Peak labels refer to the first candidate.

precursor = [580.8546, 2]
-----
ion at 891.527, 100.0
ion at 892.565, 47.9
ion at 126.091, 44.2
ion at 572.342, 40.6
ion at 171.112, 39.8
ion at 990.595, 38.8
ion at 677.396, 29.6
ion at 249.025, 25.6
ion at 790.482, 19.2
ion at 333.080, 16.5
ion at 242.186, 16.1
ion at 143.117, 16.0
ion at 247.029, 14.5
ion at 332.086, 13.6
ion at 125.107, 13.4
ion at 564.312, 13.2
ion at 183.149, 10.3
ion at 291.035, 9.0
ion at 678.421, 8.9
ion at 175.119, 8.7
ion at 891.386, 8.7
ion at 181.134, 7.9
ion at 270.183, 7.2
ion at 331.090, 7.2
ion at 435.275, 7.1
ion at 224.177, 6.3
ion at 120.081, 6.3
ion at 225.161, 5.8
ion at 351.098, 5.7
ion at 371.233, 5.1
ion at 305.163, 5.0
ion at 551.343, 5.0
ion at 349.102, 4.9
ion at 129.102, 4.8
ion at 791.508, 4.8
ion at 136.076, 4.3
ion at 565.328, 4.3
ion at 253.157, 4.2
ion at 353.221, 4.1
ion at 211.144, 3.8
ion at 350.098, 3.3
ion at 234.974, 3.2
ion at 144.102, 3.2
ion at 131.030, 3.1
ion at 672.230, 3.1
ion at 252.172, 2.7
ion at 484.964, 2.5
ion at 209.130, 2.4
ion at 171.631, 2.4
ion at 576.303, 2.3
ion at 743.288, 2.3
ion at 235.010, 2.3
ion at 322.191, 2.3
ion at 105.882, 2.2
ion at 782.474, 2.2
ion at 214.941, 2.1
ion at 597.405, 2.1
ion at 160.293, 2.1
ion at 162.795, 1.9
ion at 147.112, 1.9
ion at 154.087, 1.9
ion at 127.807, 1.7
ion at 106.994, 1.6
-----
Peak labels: y1 175.119; y2 322.191; y3 435.275; y4 564.312; y5 677.396; y6 790.482; y7 891.527; y8 990.595; b1 171.112; b2 270.183; b3 371.233; b5 597.405; y2-NH3 305.163; b2-H2O 252.172; b2-NH3 253.157; b3-H2O 353.221; a1 143.117; a2 242.186; p-NH3^2 572.342; imm(F) 120.081
Putative peptide: (ac)-KVTILELFR
Conf.: 99%
Mods: acetylation on the N-terminus
Calculated monoisotopic mass: 1159.6965 Da
Precursor error: -1.6 ppm
Share of listed intensity explained: 53%
Taxon: Homo sapiens
Neutral mass: 1159.695 Da

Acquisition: The analysed material came from Homo sapiens. Protease used: trypsin. Fragmentation method: HCD.